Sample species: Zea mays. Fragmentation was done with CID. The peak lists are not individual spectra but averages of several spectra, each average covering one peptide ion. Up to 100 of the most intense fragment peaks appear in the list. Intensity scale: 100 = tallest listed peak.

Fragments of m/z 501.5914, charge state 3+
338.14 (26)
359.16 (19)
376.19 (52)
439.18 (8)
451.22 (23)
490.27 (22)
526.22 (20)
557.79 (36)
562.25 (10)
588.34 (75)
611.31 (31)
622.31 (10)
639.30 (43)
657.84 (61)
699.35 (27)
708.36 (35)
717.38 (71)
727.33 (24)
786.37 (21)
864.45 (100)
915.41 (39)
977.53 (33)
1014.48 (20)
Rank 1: STAEHLFEVINSR - 99%
PTMs: none; Calculated monoisotopic mass: 1501.7525 Da; Stretches of unproven order: N11-R13
Fragment matches: 376.19 (y3+), 588.34 (y5+), 717.38 (y6+), 864.45 (y7+), 977.53 (y8+), 557.79 (y9++), 622.31 (y10++), 657.84 (y11++), 708.36 (y12++), 526.22 (b5+), 639.30 (b6+), 786.37 (b7+), 915.41 (b8+), 1014.48 (b9+), 359.16 (y3-NH3+), 611.31 (a6+), 338.14 (AEH internal), 439.18 (TAEH internal), 451.22 (AEHL internal)